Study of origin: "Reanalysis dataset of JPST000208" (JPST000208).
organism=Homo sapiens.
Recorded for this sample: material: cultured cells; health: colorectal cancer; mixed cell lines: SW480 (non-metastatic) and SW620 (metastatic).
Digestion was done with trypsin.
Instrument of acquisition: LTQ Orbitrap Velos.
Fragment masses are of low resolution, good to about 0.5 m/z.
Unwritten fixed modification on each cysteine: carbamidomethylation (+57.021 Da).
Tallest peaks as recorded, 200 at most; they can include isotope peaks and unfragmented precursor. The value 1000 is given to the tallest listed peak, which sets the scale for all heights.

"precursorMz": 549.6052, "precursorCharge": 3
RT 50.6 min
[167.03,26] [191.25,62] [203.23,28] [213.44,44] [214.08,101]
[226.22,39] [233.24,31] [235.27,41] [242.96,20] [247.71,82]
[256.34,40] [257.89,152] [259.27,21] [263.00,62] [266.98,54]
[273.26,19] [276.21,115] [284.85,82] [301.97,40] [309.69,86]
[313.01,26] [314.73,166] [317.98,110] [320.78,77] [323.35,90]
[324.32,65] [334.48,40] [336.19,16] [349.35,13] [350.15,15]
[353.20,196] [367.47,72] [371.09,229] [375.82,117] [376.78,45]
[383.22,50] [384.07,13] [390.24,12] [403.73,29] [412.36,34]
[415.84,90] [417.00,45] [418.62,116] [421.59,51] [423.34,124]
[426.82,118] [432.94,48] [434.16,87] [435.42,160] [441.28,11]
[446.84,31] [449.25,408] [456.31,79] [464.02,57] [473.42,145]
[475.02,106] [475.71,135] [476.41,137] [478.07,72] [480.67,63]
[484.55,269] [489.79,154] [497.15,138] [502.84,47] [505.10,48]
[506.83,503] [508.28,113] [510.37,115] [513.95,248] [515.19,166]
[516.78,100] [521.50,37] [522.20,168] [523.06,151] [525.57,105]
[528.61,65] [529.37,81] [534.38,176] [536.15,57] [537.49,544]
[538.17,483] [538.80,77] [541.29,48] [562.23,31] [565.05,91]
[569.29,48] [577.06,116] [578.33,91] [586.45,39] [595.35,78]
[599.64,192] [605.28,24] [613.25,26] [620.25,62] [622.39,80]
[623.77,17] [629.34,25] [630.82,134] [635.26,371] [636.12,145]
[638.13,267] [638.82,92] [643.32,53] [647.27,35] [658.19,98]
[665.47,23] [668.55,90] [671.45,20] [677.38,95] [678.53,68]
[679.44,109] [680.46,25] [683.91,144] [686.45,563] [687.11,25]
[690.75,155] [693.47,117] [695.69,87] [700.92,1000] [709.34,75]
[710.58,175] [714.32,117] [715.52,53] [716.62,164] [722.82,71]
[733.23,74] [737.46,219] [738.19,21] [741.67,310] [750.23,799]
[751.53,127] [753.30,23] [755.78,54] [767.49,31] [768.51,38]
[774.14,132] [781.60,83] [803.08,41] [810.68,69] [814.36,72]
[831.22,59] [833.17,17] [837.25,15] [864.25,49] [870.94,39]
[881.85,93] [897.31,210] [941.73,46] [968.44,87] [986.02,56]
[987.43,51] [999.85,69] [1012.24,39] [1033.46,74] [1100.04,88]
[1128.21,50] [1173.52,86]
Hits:
#1 FQKFQAFDWGSSAK, very high
Formula: C78H107N19O21 | Precursor mass error: +3.0 ppm | Share of listed intensity explained: 16% | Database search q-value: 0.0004 | Protein match: Lysosomal acid lipase/cholesteryl ester hydrolase (LIPA, P38571) | Species: Homo sapiens | Neutral mass: 1645.794 Da | Order not fixed by the main ion series: F1-Q2, K3-Q5, A6-D8, G10-K14
Ions assigned: y6 635.26 | y9 968.44 | y9(2+) 484.55 | y12(2+) 686.45 | b5 679.44 | b8(2+) 506.83 | b9(2+) 599.64 | b4(2+) or b2 276.21 | y7(2+) or b6(2+) 375.82 | y8 or b7 897.31 | y6+i 636.12 | b5+i 680.46